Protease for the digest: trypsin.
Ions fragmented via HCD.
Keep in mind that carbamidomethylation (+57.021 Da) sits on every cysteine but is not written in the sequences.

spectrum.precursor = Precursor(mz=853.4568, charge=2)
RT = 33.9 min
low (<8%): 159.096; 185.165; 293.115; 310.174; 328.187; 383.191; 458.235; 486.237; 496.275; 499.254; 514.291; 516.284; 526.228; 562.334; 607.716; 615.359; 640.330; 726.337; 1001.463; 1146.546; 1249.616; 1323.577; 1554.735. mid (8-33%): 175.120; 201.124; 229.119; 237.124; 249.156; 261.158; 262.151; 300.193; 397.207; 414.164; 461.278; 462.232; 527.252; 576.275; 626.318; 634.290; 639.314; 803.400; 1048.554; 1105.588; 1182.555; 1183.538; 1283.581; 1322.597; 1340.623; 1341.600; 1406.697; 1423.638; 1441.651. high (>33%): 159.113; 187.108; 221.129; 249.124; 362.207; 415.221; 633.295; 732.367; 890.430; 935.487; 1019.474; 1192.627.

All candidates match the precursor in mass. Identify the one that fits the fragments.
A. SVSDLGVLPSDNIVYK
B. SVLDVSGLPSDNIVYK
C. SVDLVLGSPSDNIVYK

B, SVLDVSGLPSDNIVYK. Matched b and y ions by option: 4 for A, 10 for B and 6 for C.

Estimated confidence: 99%
Explained peaks: y_2 = 310.174 | y_8 = 935.487 | y_9 = 1048.554 | y_10 = 1105.588 | y_11 = 1192.627 | y_13 = 1406.697 | b_2 = 187.108 | b_3 = 300.193 | b_4 = 415.221 | b_5 = 514.291 | y_9-17^2 = 516.284 | b_4-18 = 397.207 | b_5-18 = 496.275 | b_7-18 = 640.330 | a_2 = 159.113 | VLD internal = 328.187 | PSDN internal = 414.164 | PSDNIV internal = 626.318